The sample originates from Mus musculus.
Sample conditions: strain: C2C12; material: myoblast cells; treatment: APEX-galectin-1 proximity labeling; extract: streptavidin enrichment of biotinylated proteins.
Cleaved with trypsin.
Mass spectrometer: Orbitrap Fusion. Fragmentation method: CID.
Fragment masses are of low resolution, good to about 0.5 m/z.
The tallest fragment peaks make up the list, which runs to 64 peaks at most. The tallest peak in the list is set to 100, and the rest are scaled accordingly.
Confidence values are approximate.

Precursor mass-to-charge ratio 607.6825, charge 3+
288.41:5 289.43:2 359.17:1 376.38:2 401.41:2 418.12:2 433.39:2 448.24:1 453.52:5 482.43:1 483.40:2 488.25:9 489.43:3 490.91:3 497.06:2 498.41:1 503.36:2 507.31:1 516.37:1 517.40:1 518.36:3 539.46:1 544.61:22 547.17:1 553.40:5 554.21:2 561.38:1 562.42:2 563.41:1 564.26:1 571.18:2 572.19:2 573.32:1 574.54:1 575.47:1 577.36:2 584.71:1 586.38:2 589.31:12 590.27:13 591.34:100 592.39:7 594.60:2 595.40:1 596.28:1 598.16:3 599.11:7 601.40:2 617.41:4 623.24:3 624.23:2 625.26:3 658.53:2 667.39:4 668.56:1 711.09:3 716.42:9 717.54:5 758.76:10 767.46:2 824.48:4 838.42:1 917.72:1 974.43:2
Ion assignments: {"288.41": "y2 +LR", "401.41": "y3 +L", "488.25": "y4 +S", "617.41": "y5 +E", "716.42": "y6 +V", "577.36": "b3 +(+229.16)-SIF", "497.06": "b7(2+)", "553.40": "b8(2+) +I", "667.39": "b10(2+) +VE", "711.09": "b11(2+) +S", "544.61": "b8-H2O(2+)", "758.76": "b12-H2O(2+)", "489.43": "y4 iso1", "717.54": "y6 iso1"}
Candidate peptides:
#1 (+229.16)-SIFEQASIVESLLR (90%)
PTMs: a TMT 6/10/11-plex tag on the N-terminus; Molecular formula: C79[13C]4H138N19[15N]O25; Monoisotopic mass: 1820.0247 Da; Share of listed intensity explained: 28%; Species: Mus musculus; Precursor neutral mass: 1820.026 Da